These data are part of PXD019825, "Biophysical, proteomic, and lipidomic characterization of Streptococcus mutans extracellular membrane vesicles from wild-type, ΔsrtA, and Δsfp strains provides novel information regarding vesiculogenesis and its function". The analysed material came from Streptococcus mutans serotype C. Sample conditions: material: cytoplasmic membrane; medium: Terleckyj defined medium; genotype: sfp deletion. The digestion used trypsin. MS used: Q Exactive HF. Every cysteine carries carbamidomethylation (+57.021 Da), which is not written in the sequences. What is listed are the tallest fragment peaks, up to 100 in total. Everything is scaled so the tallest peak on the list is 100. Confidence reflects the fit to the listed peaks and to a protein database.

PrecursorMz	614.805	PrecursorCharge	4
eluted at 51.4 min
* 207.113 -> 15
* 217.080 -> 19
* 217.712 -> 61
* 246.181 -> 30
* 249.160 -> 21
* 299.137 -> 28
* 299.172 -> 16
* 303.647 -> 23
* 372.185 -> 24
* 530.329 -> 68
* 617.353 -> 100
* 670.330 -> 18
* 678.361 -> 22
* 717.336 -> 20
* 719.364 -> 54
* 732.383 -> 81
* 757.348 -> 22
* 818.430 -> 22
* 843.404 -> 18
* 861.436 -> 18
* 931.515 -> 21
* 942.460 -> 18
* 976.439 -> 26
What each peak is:
  246.181 y2
  372.185 internal SGQV
  530.329 y5
  617.353 y6
  732.383 y7
  757.348 b7
  861.436 y8
  942.460 b9
  976.439 y9
Peptide: GDIAERDGKVYYLDEDSGQVVK
Conf.: very likely
PTMs: none
Matched intensity: 52%
Bonds covered: 8 of 21
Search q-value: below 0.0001
Measured neutral mass: 2455.191 Da
Order taken from the database: G1-D7, G8-K9, V10-L13, G18-V20, V21-K22